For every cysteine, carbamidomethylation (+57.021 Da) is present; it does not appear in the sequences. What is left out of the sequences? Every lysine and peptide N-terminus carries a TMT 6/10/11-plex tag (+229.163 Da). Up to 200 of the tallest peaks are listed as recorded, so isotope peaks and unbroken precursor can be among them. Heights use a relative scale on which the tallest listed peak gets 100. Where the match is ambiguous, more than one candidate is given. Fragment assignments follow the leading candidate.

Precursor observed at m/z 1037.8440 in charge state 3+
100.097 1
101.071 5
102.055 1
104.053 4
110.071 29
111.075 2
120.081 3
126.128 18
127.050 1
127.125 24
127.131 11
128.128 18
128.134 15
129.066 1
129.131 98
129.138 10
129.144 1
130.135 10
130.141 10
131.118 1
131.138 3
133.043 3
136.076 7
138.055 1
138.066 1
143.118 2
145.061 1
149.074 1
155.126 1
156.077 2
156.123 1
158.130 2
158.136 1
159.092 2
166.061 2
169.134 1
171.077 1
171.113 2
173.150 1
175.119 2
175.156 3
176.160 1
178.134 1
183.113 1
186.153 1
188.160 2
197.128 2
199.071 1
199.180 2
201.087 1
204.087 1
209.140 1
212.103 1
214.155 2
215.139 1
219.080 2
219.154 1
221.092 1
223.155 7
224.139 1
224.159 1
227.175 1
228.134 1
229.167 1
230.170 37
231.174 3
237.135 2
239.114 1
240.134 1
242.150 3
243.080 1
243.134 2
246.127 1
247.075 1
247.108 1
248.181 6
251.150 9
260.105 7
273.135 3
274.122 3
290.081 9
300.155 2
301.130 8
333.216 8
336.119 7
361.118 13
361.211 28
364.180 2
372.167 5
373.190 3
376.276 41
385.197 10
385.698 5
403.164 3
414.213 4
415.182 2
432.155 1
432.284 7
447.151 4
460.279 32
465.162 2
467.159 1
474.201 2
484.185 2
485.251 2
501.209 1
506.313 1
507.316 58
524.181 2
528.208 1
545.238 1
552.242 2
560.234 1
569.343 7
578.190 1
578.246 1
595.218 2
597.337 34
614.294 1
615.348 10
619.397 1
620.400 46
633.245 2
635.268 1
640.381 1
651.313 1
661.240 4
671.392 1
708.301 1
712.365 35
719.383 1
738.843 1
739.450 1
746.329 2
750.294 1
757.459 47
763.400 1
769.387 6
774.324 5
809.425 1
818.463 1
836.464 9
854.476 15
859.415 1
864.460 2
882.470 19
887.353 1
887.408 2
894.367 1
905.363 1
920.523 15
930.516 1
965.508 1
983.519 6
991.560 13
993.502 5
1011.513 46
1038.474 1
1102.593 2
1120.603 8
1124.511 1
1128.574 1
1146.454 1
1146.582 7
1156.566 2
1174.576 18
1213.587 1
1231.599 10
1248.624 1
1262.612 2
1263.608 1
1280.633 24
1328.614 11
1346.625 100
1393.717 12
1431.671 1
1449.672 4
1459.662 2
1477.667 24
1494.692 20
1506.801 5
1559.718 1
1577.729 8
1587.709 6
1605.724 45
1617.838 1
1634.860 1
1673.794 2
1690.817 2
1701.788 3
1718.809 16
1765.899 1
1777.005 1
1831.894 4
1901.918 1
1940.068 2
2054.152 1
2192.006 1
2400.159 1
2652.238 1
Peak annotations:
- 376.276: y1 +K
- 507.316: y2 +M
- 620.400: y3 +L
- 757.459: y4 +H
- 920.523: y5 +Y
- 991.560: y6 +A
- 1120.603: y7 +E
- 1280.633: y8 +C
- 1393.717: y9 +I
- 1506.801: y10 +L
- 1634.860: y11 +Q
- 1765.899: y12 +M
- 2400.159: y18
- 2652.238: y20 +HN(+0.98)
- 361.211: b1 +M
- 460.279: b2 +V
- 597.337: b3 +H
- 712.365: b4 +N(+0.98)
- 769.387: b5 +G
- 385.197: b5++
- 882.470: b6 +I
- 1011.513: b7 +E
- 1174.576: b8 +Y
- 1231.599: b9 +G
- 1346.625: b10 +D
- 1477.667: b11 +M
- 1605.724: b12 +Q
- 1718.809: b13 +L
- 1831.894: b14 +I
- 2192.006: b17 +CEA
- 739.450: y4-H2O
- 1102.593: y7-H2O
- 1262.612: y8-H2O
- 1617.838: y11-NH3
- 809.425: y11-NH3++
- 864.460: b6-H2O
- 993.502: b7-H2O
- 1156.566: b8-H2O
- 1213.587: b9-H2O
- 1328.614: b10-H2O
- 1459.662: b11-H2O
- 1587.709: b12-H2O
- 1701.788: b13-NH3
- 333.216: a1
- 432.284: a2
- 569.343: a3
- 854.476: a6
- 983.519: a7
- 1146.582: a8
- 1449.672: a11
- 1577.729: a12
- 1690.817: a13
- 143.118: internal GI-CO
- 171.113: internal GI
- 199.180: internal LI-CO
- 201.087: internal EA
- 209.140: internal VH-CO
- 214.155: internal QL-CO
- 215.139: internal IE-CO
- 219.080: internal DM-CO
- 221.092: internal YG
- 223.155: internal HL-CO
- 227.175: internal LI
- 237.135: internal VH
- 242.150: internal QL
- 243.134: internal IE
- 246.127: internal IC-CO
- 247.075: internal DM
- 251.150: internal HL
- 260.105: internal MQ
- 273.135: internal YH-CO
- 274.122: internal IC
- 290.081: internal CE
- 300.155: internal GIE
- 301.130: internal YH
- 336.119: internal YGD
- 361.118: internal CEA
- 372.167: internal AYH
- 373.190: internal MQL
- 403.164: internal ICE
- 414.213: internal YHL
- 415.182: internal N(+0.98)GIE
- 432.155: internal GDMQ
- 465.162: internal EYGD
- 467.159: internal YGDM
- 474.201: internal ICEA
- 485.251: internal AYHL
- 501.209: internal EAYH
- 524.181: internal CEAY
- 101.071: immonium Q
- 102.055: immonium E
- 104.053: immonium M
- 110.071: immonium H
- 133.043: immonium C(cam)
- 136.076: immonium Y
- 230.170: intact tag
- 126.128: reporter
- 127.125: reporter
- 127.131: reporter
- 128.128: reporter
- 128.134: reporter
- 129.131: reporter
- 129.138: reporter
- 129.144: reporter
- 130.135: reporter
- 130.141: reporter
- 131.138: reporter
- 111.075: immonium H 13C
- 224.159: internal HL-CO 13C
- 231.174: intact tag 13C
- 385.698: b5++ 13C
- 1263.608: y8-H2O 13C
Peptide: MVHN(+0.98)GIEYGDMQLICEAYHLMK
Chance of being right: 99%
Calculated monoisotopic mass: 3110.5103 Da; Error: -0.1 ppm; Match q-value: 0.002; Measured neutral mass: 3110.510 Da

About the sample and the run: Source species: Homo sapiens. Sample details: material: esophageal biopsy; multiplexed: Barrett's esophagus, paired adjacent normal and non-Barrett's control biopsies. Enzyme: trypsin. Mass spectrometer: Q Exactive HF-X. Where isotope peaks gave a fragment's charge, it was converted to its singly charged m/z.